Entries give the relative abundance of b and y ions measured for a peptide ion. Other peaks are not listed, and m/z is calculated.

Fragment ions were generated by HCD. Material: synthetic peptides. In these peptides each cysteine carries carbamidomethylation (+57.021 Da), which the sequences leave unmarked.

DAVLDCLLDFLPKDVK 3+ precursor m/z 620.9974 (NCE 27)
147.113 8 y(1)
187.071 65 b(2)
246.181 36 y(2)
286.140 54 b(3)
293.682 1 y(5)++
361.208 4 y(3)
399.224 5 b(4)
423.758 2 y(7)++
481.271 2 y(8)++
537.813 3 y(9)++
586.356 25 y(5)
594.355 4 y(10)++
674.371 20 y(11)++
699.440 6 y(6)
731.884 67 y(12)++
788.426 100 y(13)++
837.960 28 y(14)++
846.508 9 y(7)
961.535 14 y(8)
1074.619 9 y(9)
1187.703 3 y(10)

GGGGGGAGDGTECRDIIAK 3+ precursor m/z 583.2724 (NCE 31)
115.050 15 b(2)
147.113 19 y(1)
172.072 17 b(3)
218.150 21 y(2)
229.093 14 b(4)
286.115 7 b(5)
331.234 4 y(3)
343.136 2 b(6)
414.173 2 b(7)
438.242 4 y(7)++
444.318 6 y(4)
553.287 3 y(9)++
581.798 32 y(10)++
595.236 1 b(14)++
639.311 20 y(11)++
667.822 100 y(12)++
703.341 27 y(13)++
731.851 34 y(14)++
760.362 35 y(15)++
788.873 14 y(16)++
817.384 9 y(17)++
875.477 2 y(7)
1162.589 2 y(10)
1277.615 1 y(11)

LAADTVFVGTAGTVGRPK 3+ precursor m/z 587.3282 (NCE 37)
147.113 9 y(1)
185.128 64 b(2)
244.166 11 y(2)
256.166 5 b(3)
278.682 1 y(5)++
357.716 3 y(7)++
371.193 3 b(4)
393.235 3 y(8)++
400.267 2 y(3)
443.759 2 y(9)++
457.288 25 y(4)
472.270 8 y(10)++
521.804 4 y(11)++
556.357 16 y(5)
571.309 5 b(6)
595.338 7 y(12)++
644.872 1 y(13)++
657.404 13 y(6)
695.396 3 y(14)++
714.426 54 y(7)
718.377 5 b(7)
785.463 31 y(8)
788.428 3 y(16)++
817.445 3 b(8)
823.947 2 y(17)++
874.467 2 b(9)
886.510 16 y(9)
943.532 100 y(10)
1042.600 37 y(11)
1189.669 35 y(12)
1288.737 3 y(13)

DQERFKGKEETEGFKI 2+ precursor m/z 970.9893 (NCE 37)
244.093 26 b(2)
260.197 100 y(2)
407.265 10 y(3)
464.287 25 y(4)
495.262 15 b(8)++
529.237 33 b(4)
674.828 16 b(11)++
676.305 13 b(5)
694.377 13 y(6)
739.350 13 b(12)++
767.860 37 b(13)++
804.400 43 b(6)
823.420 13 y(7)
841.394 28 b(14)++
861.421 24 b(7)
905.442 25 b(15)++
913.476 11 y(15)++
989.516 21 b(8)
1118.559 12 b(9)
1247.601 18 b(10)

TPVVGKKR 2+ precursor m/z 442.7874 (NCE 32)
175.119 24 y(1)
199.108 22 b(2)
294.203 11 y(5)++
298.176 23 b(3)
303.214 4 y(2)
343.737 13 y(6)++
392.264 69 y(7)++
397.245 5 b(4)
431.309 4 y(3)
488.330 64 y(4)
587.399 100 y(5)
686.467 56 y(6)
783.520 12 y(7)

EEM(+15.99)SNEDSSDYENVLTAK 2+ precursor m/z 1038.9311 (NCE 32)
147.113 33 y(1)
218.150 43 y(2)
259.092 19 b(2)
319.198 100 y(3)
406.128 30 b(3)
432.282 98 y(4)
531.350 25 y(5)
645.393 39 y(6)
736.245 10 b(6)
774.436 28 y(7)
909.889 4 y(16)++
937.499 33 y(8)
1052.526 31 y(9)
1139.558 49 y(10)
1226.590 52 y(11)
1341.617 64 y(12)
1470.659 30 y(13)
1584.702 13 y(14)
1671.734 27 y(15)

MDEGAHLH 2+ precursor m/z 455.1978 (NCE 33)
156.077 69 y(1)
247.075 70 b(2)
267.643 10 y(5)++
269.161 38 y(2)
406.220 28 y(3)
477.257 19 y(4)
534.278 57 y(5)
663.321 52 y(6)
778.348 100 y(7)

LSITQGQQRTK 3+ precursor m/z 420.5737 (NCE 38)
147.113 16 y(1)
201.123 34 b(2)
248.160 5 y(2)
359.204 5 y(6)++
404.262 12 y(3)
423.233 5 y(7)++
473.757 24 y(8)++
532.320 21 y(4)
660.379 11 y(5)
717.400 100 y(6)
845.459 33 y(7)
946.506 59 y(8)